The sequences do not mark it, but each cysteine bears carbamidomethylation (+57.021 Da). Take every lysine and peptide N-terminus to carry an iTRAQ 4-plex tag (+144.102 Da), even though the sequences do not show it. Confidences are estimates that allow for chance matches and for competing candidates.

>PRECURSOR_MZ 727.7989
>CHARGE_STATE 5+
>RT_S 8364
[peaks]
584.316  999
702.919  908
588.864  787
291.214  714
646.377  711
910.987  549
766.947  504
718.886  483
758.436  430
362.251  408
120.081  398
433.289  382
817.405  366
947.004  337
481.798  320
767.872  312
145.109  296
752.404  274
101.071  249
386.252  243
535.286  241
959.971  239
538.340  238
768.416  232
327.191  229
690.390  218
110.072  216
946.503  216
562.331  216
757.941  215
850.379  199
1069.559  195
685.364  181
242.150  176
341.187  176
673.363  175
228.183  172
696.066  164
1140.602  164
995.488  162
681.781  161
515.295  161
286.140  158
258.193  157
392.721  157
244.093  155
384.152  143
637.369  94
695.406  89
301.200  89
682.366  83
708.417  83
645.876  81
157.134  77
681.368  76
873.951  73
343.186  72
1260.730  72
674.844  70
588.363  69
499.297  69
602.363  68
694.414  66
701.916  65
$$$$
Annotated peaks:
m/z 291.21: y1 +K
m/z 362.25: y2 +A
m/z 433.29: y3 +A
m/z 562.33: y4 +E
m/z 690.39: y5 +Q
m/z 481.80: y6++ +K
m/z 538.34: y7++ +L
m/z 588.86: y8++ +T
m/z 646.38: y9++ +D
m/z 702.92: y10++ +L
m/z 766.95: y11++ +Q
m/z 258.19: b1 +L
m/z 386.25: b2 +Q
m/z 515.30: b3 +E
m/z 850.38: b6 +S[+79.9663]PA
m/z 674.84: b9++ +PEK
m/z 767.87: b11++ +GE
m/z 817.41: b12++ +V
m/z 873.95: b13++ +L
m/z 959.97: b15++ +GD
m/z 995.49: b16++ +A
m/z 673.36: y5-NH3
m/z 637.37: y9-H2O++
m/z 757.94: y11-H2O++
m/z 758.44: y11-NH3++
m/z 584.32: b4-H3PO4
m/z 681.37: b5-H3PO4
m/z 752.40: b6-H3PO4
m/z 718.89: b11-H3PO4++
m/z 768.42: b12-H3PO4++
m/z 910.99: b15-H3PO4++
m/z 946.50: b16-H3PO4++
m/z 242.15: internal-LQ
m/z 244.09: internal-GDA
m/z 286.14: internal-GEV
m/z 499.30: internal-PEK
m/z 602.36: internal-DTLK
m/z 685.36: internal-PEKGE
m/z 101.07: imm(Q)
m/z 145.11: tag ion
m/z 947.00: b16-H3PO4++ M+1
Call: LQES[+79.9663]PAPEKGEVLGDALQLDTLKQEAAK (very strong)
Theoretical neutral mass: 3633.9354 Da | Share of listed intensity explained: 80% | Source protein: Nuclear mitotic apparatus protein 1 (Numa1, E9Q7G0) | Position in protein: 395-422 | Protein's organism: Mus musculus

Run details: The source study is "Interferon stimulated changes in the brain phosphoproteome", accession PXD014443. Organism(s): Mus musculus. The sample: material: primary astrocytes; extract: singly phosphorylated peptides; fraction: 2. Digestion: trypsin. The mass spectrometer used for acquisition was Q Exactive.